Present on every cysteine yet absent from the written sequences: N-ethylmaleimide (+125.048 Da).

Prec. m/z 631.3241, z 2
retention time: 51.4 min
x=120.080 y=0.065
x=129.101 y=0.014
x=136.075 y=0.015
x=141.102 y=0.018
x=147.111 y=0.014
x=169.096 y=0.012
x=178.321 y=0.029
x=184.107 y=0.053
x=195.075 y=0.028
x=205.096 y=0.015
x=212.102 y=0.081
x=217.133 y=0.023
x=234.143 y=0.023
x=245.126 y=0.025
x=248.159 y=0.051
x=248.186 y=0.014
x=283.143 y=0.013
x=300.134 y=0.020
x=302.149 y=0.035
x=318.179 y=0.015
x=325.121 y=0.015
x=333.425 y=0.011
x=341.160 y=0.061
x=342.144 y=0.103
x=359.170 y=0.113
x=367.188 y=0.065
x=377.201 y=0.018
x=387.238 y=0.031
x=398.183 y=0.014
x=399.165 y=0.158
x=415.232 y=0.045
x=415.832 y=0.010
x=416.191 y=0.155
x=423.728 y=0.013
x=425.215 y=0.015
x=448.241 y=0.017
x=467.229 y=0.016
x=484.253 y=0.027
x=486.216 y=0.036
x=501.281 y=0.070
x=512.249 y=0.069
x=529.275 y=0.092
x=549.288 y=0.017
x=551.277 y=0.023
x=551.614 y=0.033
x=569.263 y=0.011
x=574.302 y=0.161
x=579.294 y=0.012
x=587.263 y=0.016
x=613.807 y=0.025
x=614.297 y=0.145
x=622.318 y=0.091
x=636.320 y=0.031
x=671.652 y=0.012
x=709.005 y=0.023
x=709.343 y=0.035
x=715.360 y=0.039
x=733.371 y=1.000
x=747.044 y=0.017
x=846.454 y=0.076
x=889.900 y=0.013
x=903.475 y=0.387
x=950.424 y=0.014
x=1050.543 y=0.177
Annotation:
147.111: y1 +K
248.159: y2 +T
377.201: y3 +E
448.241: y4 +A
549.288: y5 +T
636.320: y6 +S
733.371: y7 +P
367.188: y7^2
846.454: y8 +I
423.728: y8^2
903.475: y9 +G
1050.543: y10 +F
574.302: y11^2 +P
212.102: b2 +NP
359.170: b3 +F
416.191: b4 +G
529.275: b5 +I
129.101: y1-18
715.360: y7-18
195.075: b2-17
341.160: b3-18
342.144: b3-17
398.183: b4-18
399.165: b4-17
512.249: b5-17
184.107: a2
501.281: a5
622.318: p-18^2
205.096: internal-FG
217.133: internal-PF-28
245.126: internal-PF
302.149: internal-PFG
318.179: internal-FGI
415.232: internal-PFGI
486.216: internal-PSTAE
587.263: internal-PSTAET
120.080: imm F
Best hit: NPFGIPSTAETK [0.99]
Modifications: none | Calculated monoisotopic mass: 1260.6350 Da | Backbone bonds with an ion: 11 of 11 | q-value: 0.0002 | Protein match: BY PROTMAP: gi|472583799|gb|EMS21423.1| epidermal growth factor receptor substrate 15 [Rhodosporidium toruloides NP11] gi|647402217|emb|CDR48498.1| RHTO0S18e01376g1_1 [Rhodosporidium toruloides] (FGENESH: predicted gene_4.77, A0A0K3CD12) | Position in protein: 871-882 | Organism: Rhodotorula toruloides

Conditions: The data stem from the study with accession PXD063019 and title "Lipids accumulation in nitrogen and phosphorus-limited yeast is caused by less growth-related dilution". Species listed for the study: Yarrowia lipolytica and Rhodotorula toruloides. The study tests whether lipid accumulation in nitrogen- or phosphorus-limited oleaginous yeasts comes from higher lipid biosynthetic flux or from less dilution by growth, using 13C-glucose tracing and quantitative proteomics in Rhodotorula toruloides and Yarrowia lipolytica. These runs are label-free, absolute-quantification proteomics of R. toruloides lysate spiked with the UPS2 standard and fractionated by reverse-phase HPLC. Recorded for this sample: strain: IFO0880; material: cells; method: label-free data-dependent acquisition, Orbitrap Fusion Lumos. Protease for the digest: trypsin. Fragmented using HCD.